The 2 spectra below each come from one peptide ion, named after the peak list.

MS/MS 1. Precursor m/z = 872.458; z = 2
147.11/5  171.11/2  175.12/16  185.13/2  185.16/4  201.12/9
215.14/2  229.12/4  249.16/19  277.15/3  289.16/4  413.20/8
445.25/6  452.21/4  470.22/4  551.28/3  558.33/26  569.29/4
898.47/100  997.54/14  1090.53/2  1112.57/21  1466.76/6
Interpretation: YIGPSLDVPAGDIGVGGR with an M+1 precursor
ID confidence: 0.90
Labelled peaks: 171.11 is internal IG, 175.12 is y1, 201.12 is internal SL, 229.12 is internal LD, 249.16 is a2, 277.15 is b2, 289.16 is y3, 413.20 is internal PSLD, 445.25 is y5, 558.33 is y6, 898.47 is y10, 997.54 is y11, 1112.57 is y12, 1466.76 is y16

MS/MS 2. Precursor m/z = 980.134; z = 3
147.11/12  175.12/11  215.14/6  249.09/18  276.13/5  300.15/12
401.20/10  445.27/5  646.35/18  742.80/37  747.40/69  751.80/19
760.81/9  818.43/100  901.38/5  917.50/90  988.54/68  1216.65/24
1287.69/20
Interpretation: SM[+15.9949]TSHRSGETEDTTIADLAVATNSGQIK with an M+2 precursor
ID confidence: 0.85
Alternatives: anything else (0.15)
Labelled peaks: 147.11 is y1, 215.14 is internal TI, 249.09 is internal M[+15.9949]T, 300.15 is internal IAD, 401.20 is internal TIAD, 445.27 is y4, 646.35 is y6, 747.40 is y7, 818.43 is y8, 917.50 is y9, 988.54 is y10, 1216.65 is y12, 1287.69 is y13

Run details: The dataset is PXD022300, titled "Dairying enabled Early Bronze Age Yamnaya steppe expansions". Conditions of this sample: organism: Homo sapiens; material: dental calculus (ancient). Enzyme: trypsin. Spectra were acquired on Q Exactive HF.